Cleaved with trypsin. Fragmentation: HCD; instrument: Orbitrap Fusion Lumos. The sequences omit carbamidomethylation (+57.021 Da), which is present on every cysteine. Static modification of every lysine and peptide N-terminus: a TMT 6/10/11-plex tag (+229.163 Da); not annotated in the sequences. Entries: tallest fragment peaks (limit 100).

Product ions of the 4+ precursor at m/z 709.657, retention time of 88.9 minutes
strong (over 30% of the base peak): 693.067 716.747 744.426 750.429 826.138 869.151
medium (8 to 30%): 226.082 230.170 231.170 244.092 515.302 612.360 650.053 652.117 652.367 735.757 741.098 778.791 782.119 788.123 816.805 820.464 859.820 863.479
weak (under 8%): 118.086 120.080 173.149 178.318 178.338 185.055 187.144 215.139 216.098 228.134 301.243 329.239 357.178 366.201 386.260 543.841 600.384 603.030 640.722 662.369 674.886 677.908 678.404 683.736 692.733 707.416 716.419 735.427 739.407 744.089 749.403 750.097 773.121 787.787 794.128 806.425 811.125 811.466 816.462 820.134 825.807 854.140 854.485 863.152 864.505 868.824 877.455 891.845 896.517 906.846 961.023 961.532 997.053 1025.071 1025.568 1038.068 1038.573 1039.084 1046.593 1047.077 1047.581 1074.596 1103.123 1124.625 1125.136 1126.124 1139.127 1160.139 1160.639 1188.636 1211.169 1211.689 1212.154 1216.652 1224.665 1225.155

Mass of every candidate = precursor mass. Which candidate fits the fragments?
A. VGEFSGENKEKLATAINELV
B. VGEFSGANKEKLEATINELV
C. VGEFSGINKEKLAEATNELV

Candidate B. Ion types: b and y; matched: 16 for A, 22 for B and 12 for C.

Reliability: 99%
Matched peaks:
- b17³⁺, 826.138
- b18³⁺, 869.151
- b15³⁺, 750.429
- b13³⁺, 693.067
- b14³⁺, 716.747
- y11²⁺, 744.426
- b16³⁺, 788.123
- tag ion, 230.170
- b3, 515.302
- b11³⁺, 612.360
- b12³⁺, 650.053
- y2, 231.170
- int(NE), 244.092
- int(NE-H2O), 226.082
- b1, 329.239
- b4, 662.369
- b10²⁺, 739.407
- imm(F), 120.080
- y1, 118.086
- b15²⁺, 1125.136
- a1, 301.243
- b6, 806.425
- int(INE), 357.178
- int(TI), 215.139
- y11-H2O²⁺, 735.427
- int(SGA), 216.098
- b9²⁺, 674.886
- b19³⁺, 906.846
- int(IN), 228.134
- b5, 749.403
- int(TI-CO), 187.144
- b2, 386.260
- b7, 877.455